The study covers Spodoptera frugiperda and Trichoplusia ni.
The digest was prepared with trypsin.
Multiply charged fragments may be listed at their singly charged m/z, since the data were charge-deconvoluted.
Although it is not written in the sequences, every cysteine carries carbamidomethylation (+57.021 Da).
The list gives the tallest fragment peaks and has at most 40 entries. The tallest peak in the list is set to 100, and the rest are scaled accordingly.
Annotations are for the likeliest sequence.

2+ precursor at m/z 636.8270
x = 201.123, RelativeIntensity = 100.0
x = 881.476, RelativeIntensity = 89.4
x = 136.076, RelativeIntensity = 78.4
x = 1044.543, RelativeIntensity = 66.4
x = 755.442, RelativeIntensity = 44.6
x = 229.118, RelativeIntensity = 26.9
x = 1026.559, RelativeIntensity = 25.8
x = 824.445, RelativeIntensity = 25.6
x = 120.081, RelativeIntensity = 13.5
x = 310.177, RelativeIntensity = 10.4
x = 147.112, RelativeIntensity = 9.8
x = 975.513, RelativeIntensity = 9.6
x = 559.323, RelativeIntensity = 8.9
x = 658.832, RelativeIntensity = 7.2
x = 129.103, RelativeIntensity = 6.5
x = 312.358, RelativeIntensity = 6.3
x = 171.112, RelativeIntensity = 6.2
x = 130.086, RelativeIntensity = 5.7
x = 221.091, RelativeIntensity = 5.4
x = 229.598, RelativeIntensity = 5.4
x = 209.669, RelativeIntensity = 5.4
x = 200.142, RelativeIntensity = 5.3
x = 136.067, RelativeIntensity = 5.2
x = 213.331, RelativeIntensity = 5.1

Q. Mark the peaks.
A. y1-18 129.10 | y1-17 130.09 | immonium Y 136.08 | y1 147.11 | a2 201.12 | internal YG 221.09 | b2 229.12 | y2 310.18 | y7 824.45 | y8 881.48 | y9 1044.54

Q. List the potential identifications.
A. DLYGSSLNIYK
Conf.: near certain

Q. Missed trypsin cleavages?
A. Missed sites: 0.

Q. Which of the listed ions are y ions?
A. y1, y2, y7, y8 and y9.

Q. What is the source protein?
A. Methanethiol oxidase (LOC113496966, A0A7E5VV14, Trichoplusia ni), residues 219 to 229.

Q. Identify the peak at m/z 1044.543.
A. The ion y9 gives the peak at m/z 1044.543; it corresponds to the last 9 residues (YGSSLNIYK), charge 1+.